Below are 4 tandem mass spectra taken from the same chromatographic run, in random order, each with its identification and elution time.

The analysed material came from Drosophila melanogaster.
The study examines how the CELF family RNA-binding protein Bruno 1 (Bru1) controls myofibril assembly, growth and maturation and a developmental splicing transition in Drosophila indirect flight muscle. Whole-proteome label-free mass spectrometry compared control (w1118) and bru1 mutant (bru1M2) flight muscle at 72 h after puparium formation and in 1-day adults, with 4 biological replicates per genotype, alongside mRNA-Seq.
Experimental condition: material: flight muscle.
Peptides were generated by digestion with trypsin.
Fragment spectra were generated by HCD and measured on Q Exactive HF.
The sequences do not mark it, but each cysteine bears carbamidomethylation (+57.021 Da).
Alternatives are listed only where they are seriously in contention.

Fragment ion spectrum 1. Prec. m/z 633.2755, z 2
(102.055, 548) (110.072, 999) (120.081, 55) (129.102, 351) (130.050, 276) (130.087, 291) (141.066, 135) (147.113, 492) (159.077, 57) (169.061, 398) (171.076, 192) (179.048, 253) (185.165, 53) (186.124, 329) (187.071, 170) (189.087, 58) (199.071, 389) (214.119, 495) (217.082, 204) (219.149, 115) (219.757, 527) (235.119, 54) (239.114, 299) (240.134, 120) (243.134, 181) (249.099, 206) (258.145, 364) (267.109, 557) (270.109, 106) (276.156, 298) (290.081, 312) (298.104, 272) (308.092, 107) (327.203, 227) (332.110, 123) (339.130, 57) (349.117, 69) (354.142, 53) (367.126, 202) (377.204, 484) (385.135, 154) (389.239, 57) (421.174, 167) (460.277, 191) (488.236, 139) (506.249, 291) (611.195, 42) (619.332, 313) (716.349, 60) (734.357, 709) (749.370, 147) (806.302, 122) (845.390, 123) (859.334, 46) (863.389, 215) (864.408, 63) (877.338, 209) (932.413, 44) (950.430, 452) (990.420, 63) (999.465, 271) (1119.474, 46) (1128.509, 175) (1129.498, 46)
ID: EGESEDLETEK
Confidence: 99%
Peak assignments:
(102.055, 548) [a1] (110.072, 999) [unassigned] (120.081, 55) [unassigned] (129.102, 351) [y1-H2O] (130.050, 276) [unassigned] (130.087, 291) [y1-NH3] (141.066, 135) [unassigned] (147.113, 492) [y1] (159.077, 57) [a2] (169.061, 398) [b2-H2O] (171.076, 192) [unassigned] (179.048, 253) [unassigned] (185.165, 53) [unassigned] (186.124, 329) [unassigned] (187.071, 170) [b2] (189.087, 58) [internal ES-CO] (199.071, 389) [internal ES-H2O] (214.119, 495) [unassigned] (217.082, 204) [internal ES] (219.149, 115) [unassigned] (219.757, 527) [unassigned] (235.119, 54) [unassigned] (239.114, 299) [unassigned] (240.134, 120) [unassigned] (243.134, 181) [internal LE] (249.099, 206) [unassigned] (258.145, 364) [y2-H2O] (267.109, 557) [unassigned] (270.109, 106) [unassigned] (276.156, 298) [y2] (290.081, 312) [unassigned] (298.104, 272) [b3-H2O] (308.092, 107) [unassigned] (327.203, 227) [unassigned] (332.110, 123) [internal SED] (339.130, 57) [unassigned] (349.117, 69) [unassigned] (354.142, 53) [unassigned] (367.126, 202) [unassigned] (377.204, 484) [y3] (385.135, 154) [b4-H2O] (389.239, 57) [unassigned] (421.174, 167) [unassigned] (460.277, 191) [unassigned] (488.236, 139) [y4-H2O] (506.249, 291) [y4] (611.195, 42) [unassigned] (619.332, 313) [y5] (716.349, 60) [y6-H2O] (734.357, 709) [y6] (749.370, 147) [unassigned] (806.302, 122) [unassigned] (845.390, 123) [y7-H2O] (859.334, 46) [unassigned] (863.389, 215) [unassigned] (864.408, 63) [unassigned] (877.338, 209) [unassigned] (932.413, 44) [y8-H2O] (950.430, 452) [y8] (990.420, 63) [unassigned] (999.465, 271) [unassigned] (1119.474, 46) [y10-NH3] (1128.509, 175) [unassigned] (1129.498, 46) [unassigned]
Eluted at 32.4 min

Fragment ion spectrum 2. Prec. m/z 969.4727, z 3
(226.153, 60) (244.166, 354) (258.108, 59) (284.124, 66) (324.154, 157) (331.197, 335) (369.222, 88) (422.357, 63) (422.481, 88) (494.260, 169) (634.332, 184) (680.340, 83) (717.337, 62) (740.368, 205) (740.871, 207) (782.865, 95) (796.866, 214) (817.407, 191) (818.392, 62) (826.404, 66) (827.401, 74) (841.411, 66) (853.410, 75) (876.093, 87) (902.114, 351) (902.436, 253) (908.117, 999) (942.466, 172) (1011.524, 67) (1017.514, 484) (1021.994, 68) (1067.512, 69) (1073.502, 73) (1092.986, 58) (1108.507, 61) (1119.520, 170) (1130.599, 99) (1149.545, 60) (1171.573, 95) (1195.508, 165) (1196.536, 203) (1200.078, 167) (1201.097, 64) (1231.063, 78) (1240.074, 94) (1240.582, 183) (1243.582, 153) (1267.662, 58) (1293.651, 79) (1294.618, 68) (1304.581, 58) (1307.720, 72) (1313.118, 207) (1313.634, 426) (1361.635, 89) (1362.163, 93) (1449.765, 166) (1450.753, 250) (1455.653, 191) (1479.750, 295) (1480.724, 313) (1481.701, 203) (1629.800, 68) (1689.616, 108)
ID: PSPPEGPLSYTETAPDHISLHWYSPK
Confidence: 99%
Peak assignments:
(226.153, 60) [y2-H2O] (244.166, 354) [y2] (258.108, 59) [unassigned] (284.124, 66) [internal PEG] (324.154, 157) [internal PPE] (331.197, 335) [y3] (369.222, 88) [unassigned] (422.357, 63) [unassigned] (422.481, 88) [unassigned] (494.260, 169) [y4] (634.332, 184) [y10 2+] (680.340, 83) [y5] (717.337, 62) [unassigned] (740.368, 205) [y12 2+] (740.871, 207) [y12 2+ M+1] (782.865, 95) [unassigned] (796.866, 214) [unassigned] (817.407, 191) [y6] (818.392, 62) [unassigned] (826.404, 66) [y14 2+] (827.401, 74) [unassigned] (841.411, 66) [unassigned] (853.410, 75) [unassigned] (876.093, 87) [unassigned] (902.114, 351) [unassigned] (902.436, 253) [unassigned] (908.117, 999) [unassigned] (942.466, 172) [unassigned] (1011.524, 67) [unassigned] (1017.514, 484) [y8] (1021.994, 68) [unassigned] (1067.512, 69) [unassigned] (1073.502, 73) [unassigned] (1092.986, 58) [unassigned] (1108.507, 61) [unassigned] (1119.520, 170) [unassigned] (1130.599, 99) [y9] (1149.545, 60) [unassigned] (1171.573, 95) [y20 2+] (1195.508, 165) [unassigned] (1196.536, 203) [unassigned] (1200.078, 167) [y21 2+] (1201.097, 64) [unassigned] (1231.063, 78) [unassigned] (1240.074, 94) [unassigned] (1240.582, 183) [unassigned] (1243.582, 153) [unassigned] (1267.662, 58) [y10] (1293.651, 79) [unassigned] (1294.618, 68) [unassigned] (1304.581, 58) [unassigned] (1307.720, 72) [unassigned] (1313.118, 207) [y23 2+] (1313.634, 426) [unassigned] (1361.635, 89) [y24 2+] (1362.163, 93) [unassigned] (1449.765, 166) [unassigned] (1450.753, 250) [unassigned] (1455.653, 191) [unassigned] (1479.750, 295) [y12] (1480.724, 313) [unassigned] (1481.701, 203) [unassigned] (1629.800, 68) [unassigned] (1689.616, 108) [unassigned]
Eluted at 64.3 min

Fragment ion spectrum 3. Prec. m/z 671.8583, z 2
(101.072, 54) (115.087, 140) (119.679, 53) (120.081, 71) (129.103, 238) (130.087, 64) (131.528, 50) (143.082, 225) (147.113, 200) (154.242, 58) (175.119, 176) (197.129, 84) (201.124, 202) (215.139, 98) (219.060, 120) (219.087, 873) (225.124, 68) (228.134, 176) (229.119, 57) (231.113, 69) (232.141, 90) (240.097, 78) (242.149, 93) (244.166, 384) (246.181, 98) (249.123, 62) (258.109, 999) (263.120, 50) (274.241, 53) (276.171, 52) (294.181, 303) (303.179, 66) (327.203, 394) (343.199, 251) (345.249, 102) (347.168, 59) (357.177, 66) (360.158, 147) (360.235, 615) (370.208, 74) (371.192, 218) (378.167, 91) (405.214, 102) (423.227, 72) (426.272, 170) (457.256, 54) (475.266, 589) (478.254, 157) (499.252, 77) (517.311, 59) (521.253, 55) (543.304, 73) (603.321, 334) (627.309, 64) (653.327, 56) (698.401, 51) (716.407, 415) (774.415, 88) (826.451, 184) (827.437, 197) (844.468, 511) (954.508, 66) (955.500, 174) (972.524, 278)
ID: AADLQQLQN[Deamidated]GRK
Confidence: 99%
Peak assignments:
(101.072, 54) [imm(Q)] (115.087, 140) [a2] (119.679, 53) [unassigned] (120.081, 71) [unassigned] (129.103, 238) [y1-H2O] (130.087, 64) [y1-NH3] (131.528, 50) [unassigned] (143.082, 225) [b2] (147.113, 200) [y1] (154.242, 58) [unassigned] (175.119, 176) [unassigned] (197.129, 84) [unassigned] (201.124, 202) [internal DL-CO] (215.139, 98) [unassigned] (219.060, 120) [unassigned] (219.087, 873) [unassigned] (225.124, 68) [unassigned] (228.134, 176) [unassigned] (229.119, 57) [internal DL] (231.113, 69) [unassigned] (232.141, 90) [unassigned] (240.097, 78) [b3-H2O] (242.149, 93) [internal LQ] (244.166, 384) [unassigned] (246.181, 98) [unassigned] (249.123, 62) [unassigned] (258.109, 999) [b3] (263.120, 50) [unassigned] (274.241, 53) [unassigned] (276.171, 52) [unassigned] (294.181, 303) [unassigned] (303.179, 66) [unassigned] (327.203, 394) [unassigned] (343.199, 251) [a4] (345.249, 102) [unassigned] (347.168, 59) [unassigned] (357.177, 66) [internal DLQ] (360.158, 147) [unassigned] (360.235, 615) [y3] (370.208, 74) [internal LQQ] (371.192, 218) [b4] (378.167, 91) [unassigned] (405.214, 102) [unassigned] (423.227, 72) [unassigned] (426.272, 170) [unassigned] (457.256, 54) [y4-H2O] (475.266, 589) [y4] (478.254, 157) [y8-NH3 2+] (499.252, 77) [b5] (517.311, 59) [unassigned] (521.253, 55) [unassigned] (543.304, 73) [y9 2+] (603.321, 334) [y5] (627.309, 64) [b6] (653.327, 56) [unassigned] (698.401, 51) [unassigned] (716.407, 415) [y6] (774.415, 88) [unassigned] (826.451, 184) [unassigned] (827.437, 197) [y7-NH3] (844.468, 511) [y7] (954.508, 66) [unassigned] (955.500, 174) [y8-NH3] (972.524, 278) [y8]
Eluted at 35.4 min

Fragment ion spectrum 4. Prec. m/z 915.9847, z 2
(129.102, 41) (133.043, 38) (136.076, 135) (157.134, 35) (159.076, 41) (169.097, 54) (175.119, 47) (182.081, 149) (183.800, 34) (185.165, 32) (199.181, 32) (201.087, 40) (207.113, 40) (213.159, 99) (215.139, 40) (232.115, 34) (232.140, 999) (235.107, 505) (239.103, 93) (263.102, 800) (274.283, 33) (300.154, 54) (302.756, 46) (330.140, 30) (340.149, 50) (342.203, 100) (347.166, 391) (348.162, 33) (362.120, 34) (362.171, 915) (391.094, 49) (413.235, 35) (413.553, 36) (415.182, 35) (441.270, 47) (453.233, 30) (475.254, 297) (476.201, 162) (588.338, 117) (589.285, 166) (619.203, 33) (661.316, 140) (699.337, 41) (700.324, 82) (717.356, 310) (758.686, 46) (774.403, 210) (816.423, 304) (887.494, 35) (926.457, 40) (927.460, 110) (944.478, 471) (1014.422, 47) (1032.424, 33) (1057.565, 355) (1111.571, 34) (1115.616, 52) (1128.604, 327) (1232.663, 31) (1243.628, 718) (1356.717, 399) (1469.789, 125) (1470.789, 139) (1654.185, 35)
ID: DFVLLDAIQVQLEN[Deamidated]GR
Confidence: 99%
Peak assignments:
(129.102, 41) [unassigned] (133.043, 38) [unassigned] (136.076, 135) [unassigned] (157.134, 35) [unassigned] (159.076, 41) [unassigned] (169.097, 54) [unassigned] (175.119, 47) [y1] (182.081, 149) [unassigned] (183.800, 34) [unassigned] (185.165, 32) [internal VL-CO] (199.181, 32) [unassigned] (201.087, 40) [unassigned] (207.113, 40) [unassigned] (213.159, 99) [internal VL] (215.139, 40) [unassigned] (232.115, 34) [unassigned] (232.140, 999) [y2] (235.107, 505) [a2] (239.103, 93) [unassigned] (263.102, 800) [b2] (274.283, 33) [unassigned] (300.154, 54) [internal LDA] (302.756, 46) [unassigned] (330.140, 30) [y3-NH3] (340.149, 50) [unassigned] (342.203, 100) [internal LLD] (347.166, 391) [y3] (348.162, 33) [unassigned] (362.120, 34) [unassigned] (362.171, 915) [b3] (391.094, 49) [unassigned] (413.235, 35) [unassigned] (413.553, 36) [unassigned] (415.182, 35) [internal LEN[Deamidated]G] (441.270, 47) [internal VLLD] (453.233, 30) [unassigned] (475.254, 297) [b4] (476.201, 162) [unassigned] (588.338, 117) [b5] (589.285, 166) [y5] (619.203, 33) [unassigned] (661.316, 140) [unassigned] (699.337, 41) [y6-H2O] (700.324, 82) [y6-NH3] (717.356, 310) [y6] (758.686, 46) [unassigned] (774.403, 210) [b7] (816.423, 304) [y7] (887.494, 35) [b8] (926.457, 40) [y8-H2O] (927.460, 110) [y8-NH3] (944.478, 471) [y8] (1014.422, 47) [unassigned] (1032.424, 33) [unassigned] (1057.565, 355) [y9] (1111.571, 34) [y10-NH3] (1115.616, 52) [unassigned] (1128.604, 327) [y10] (1232.663, 31) [unassigned] (1243.628, 718) [y11] (1356.717, 399) [y12] (1469.789, 125) [y13] (1470.789, 139) [y13 M+1] (1654.185, 35) [unassigned]
Eluted at 85.0 min